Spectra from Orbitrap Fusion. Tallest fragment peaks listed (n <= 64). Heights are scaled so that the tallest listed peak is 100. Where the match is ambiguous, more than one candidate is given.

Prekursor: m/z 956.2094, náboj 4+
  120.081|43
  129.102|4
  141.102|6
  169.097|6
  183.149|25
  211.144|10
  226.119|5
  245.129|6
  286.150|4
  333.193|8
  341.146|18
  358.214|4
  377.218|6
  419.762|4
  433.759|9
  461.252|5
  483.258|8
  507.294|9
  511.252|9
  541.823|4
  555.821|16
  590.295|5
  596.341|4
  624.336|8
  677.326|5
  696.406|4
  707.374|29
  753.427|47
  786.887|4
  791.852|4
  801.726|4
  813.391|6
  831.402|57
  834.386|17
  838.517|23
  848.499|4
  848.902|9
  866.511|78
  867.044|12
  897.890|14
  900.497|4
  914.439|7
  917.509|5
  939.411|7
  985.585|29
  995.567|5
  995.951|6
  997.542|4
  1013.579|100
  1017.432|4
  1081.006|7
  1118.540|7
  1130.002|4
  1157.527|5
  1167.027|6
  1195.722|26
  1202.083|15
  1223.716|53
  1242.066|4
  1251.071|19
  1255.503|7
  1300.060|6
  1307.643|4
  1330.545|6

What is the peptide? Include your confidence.
ERPISLGIFPLPAGDGLLT[Phospho]PDAQKGGET[Phospho]PGSEQWK - 99%

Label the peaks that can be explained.
120.081: immonium F; 129.102: y1-H2O; 141.102: internal PA-CO; 169.097: internal PA; 183.149: internal PI-CO; 211.144: internal PI; 226.119: internal PAG; 245.129: internal FP; 286.150: b2; 333.193: y2; 341.146: internal PAGD; 358.214: internal IFP; 377.218: b7++; 433.759: b8++; 461.252: y3; 507.294: b9++; 511.252: internal PAGDGL; 555.821: b10++; 590.295: y4; 677.326: y5; 696.406: b6; 753.427: b7; 791.852: y14++; 813.391: y7-H2O; 831.402: y7; 838.517: a8; 848.499: b8-H2O; 848.902: y16-H3PO4++; 866.511: b8; 867.044: y24+++; 897.890: y16++; 914.439: y8-H3PO4; 939.411: y17-H3PO4++; 985.585: a9; 995.567: b9-H2O; 995.951: y18-H3PO4++; 1013.579: b9; 1081.006: y20-H3PO4++; 1130.002: y20++; 1157.527: y11-H3PO4; 1167.027: y22-H3PO4++; 1195.722: a11; 1223.716: b11; 1251.071: y24-H3PO4++; 1255.503: y11; 1300.060: y24++